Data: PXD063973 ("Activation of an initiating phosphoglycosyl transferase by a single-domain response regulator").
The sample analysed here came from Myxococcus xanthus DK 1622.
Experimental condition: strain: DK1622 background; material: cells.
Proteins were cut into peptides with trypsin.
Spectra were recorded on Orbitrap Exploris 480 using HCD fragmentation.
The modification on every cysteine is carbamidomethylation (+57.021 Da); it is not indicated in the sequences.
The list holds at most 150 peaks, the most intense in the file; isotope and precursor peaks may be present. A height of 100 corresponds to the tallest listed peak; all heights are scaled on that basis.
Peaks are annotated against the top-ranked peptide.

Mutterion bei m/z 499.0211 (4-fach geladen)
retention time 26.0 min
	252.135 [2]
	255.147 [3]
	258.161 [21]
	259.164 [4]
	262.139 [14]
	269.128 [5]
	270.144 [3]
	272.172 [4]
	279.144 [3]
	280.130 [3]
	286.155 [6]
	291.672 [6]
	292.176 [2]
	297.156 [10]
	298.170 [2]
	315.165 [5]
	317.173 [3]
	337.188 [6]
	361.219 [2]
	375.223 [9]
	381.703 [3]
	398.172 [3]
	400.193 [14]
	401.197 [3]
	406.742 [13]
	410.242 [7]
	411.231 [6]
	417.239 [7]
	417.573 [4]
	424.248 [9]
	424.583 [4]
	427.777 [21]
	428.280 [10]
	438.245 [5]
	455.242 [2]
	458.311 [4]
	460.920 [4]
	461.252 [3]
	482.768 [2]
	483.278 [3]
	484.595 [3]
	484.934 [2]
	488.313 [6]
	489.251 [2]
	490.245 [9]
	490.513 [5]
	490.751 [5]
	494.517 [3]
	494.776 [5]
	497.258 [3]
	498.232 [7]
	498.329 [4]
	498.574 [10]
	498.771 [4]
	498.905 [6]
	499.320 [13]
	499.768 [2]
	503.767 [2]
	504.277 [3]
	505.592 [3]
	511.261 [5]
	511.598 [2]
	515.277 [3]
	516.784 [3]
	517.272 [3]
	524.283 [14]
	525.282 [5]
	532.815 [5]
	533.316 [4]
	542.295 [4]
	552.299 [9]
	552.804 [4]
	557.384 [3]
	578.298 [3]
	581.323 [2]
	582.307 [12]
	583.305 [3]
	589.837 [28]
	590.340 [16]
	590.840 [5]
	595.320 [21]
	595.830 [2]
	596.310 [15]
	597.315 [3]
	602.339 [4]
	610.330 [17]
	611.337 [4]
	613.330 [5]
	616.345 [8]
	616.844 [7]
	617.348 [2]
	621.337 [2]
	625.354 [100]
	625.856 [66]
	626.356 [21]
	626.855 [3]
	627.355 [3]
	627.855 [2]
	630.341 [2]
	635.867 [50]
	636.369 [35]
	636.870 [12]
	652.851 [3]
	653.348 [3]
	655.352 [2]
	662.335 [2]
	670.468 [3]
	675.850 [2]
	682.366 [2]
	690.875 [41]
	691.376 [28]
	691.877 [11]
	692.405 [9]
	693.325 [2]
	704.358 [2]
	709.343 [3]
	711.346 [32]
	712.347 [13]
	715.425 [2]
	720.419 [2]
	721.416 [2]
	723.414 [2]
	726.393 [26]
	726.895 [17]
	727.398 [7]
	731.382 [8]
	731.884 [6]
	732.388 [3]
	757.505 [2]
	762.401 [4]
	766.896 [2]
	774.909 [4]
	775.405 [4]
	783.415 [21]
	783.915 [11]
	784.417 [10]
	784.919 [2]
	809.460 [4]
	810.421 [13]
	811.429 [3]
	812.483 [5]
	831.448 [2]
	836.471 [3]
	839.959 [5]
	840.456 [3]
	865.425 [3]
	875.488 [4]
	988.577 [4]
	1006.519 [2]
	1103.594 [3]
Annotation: 262.14 -> y2, 297.16 -> b3-H2O, 315.17 -> b3, 375.22 -> y3, 410.24 -> b4-H2O, 411.23 -> b4-NH3, 417.24 -> y11(3+), 417.57 -> y11(3+) M+1, 460.92 -> y12(3+), 461.25 -> y12(3+) M+1, 483.28 -> y8(2+), 484.60 -> y13(3+), 488.31 -> y4, 494.52 -> precursor-H2O(4+), 524.28 -> b5-H2O, 525.28 -> b5-H2O M+1, 532.82 -> y9(2+), 533.32 -> y9(2+) M+1, 542.30 -> b5, 581.32 -> y10-NH3(2+), 589.84 -> y10(2+), 590.34 -> y10(2+) M+1, 590.84 -> y10(2+) M+2, 595.32 -> b6-H2O, 596.31 -> b6-NH3, 597.32 -> b6-NH3 M+1, 613.33 -> b6, 616.35 -> y11-H2O(2+), 616.84 -> y11-H2O(2+) M+1, 617.35 -> y11-H2O(2+) M+2, 625.35 -> y11(2+), 625.86 -> y11(2+) M+1, 626.36 -> y11(2+) M+2, 626.86 -> y11(2+) M+3, 675.85 -> b13-H2O(2+), 682.37 -> y12-NH3(2+), 690.88 -> y12(2+), 691.38 -> y12(2+) M+1, 691.88 -> y12(2+) M+2, 726.39 -> y13(2+), 726.90 -> y13(2+) M+1, 727.40 -> y13(2+) M+2, 774.91 -> y14-NH3(2+), 775.41 -> y14-NH3(2+) M+1, 783.42 -> y14(2+), 783.92 -> y14(2+) M+1, 784.42 -> y14(2+) M+2, 784.92 -> y14(2+) M+3, 809.46 -> y7, 831.45 -> y15-NH3(2+), 839.96 -> y15(2+), 840.46 -> y15(2+) M+1
Peptide call: QSVLNAMANVRPSHLLDK
Est. probability: 99%
PTMs: none
Elemental formula: C85H145N27O26S
Bond coverage: 12 of 17
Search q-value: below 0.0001
Protein: tRNA-cytidine(32) 2-sulfurtransferase (ttcA, Q1CZQ8)
Protein's organism: Myxococcus xanthus
Order not fixed by the main ion series: Q1-V3, P12-H14, D17-K18